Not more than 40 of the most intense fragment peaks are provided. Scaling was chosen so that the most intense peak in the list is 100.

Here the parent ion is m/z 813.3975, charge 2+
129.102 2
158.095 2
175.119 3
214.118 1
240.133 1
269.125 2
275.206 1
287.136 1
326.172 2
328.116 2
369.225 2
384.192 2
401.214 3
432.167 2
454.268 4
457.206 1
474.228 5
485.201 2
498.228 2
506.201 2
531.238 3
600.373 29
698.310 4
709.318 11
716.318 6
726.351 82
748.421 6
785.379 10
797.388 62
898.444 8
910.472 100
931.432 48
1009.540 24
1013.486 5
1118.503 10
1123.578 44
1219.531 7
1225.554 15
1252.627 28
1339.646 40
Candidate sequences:
1. NATSENVLAPNNPER 99%
Modifications: none | Calculated monoisotopic mass: 1624.7805 Da | Precursor error: -0.0 ppm | Explained intensity: 71% | Measured neutral mass: 1624.780 Da
Labelled peaks: 910.472 y8, 726.351 y6, 797.388 y7, 1123.578 y10, 1339.646 y12, 1252.627 y11, 1009.540 y9, 709.318 y6-NH3, 716.318 b7, 698.310 b7-H2O, 401.214 y3, 175.119 y1, 485.201 b5-H2O, 269.125 b3-H2O, 498.228 y4-NH3, 287.136 b3, 214.118 int(NV)

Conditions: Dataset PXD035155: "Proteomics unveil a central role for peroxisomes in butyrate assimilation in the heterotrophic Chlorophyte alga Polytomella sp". Organism: Polytomella sp. SAG 198.80. Sample details: strain: SAG 198.80; material: cells; medium: HBP medium with butyrate (1 gC/L); time: exponential growth phase. Digest: trypsin. What were the spectra measured on? Q Exactive HF.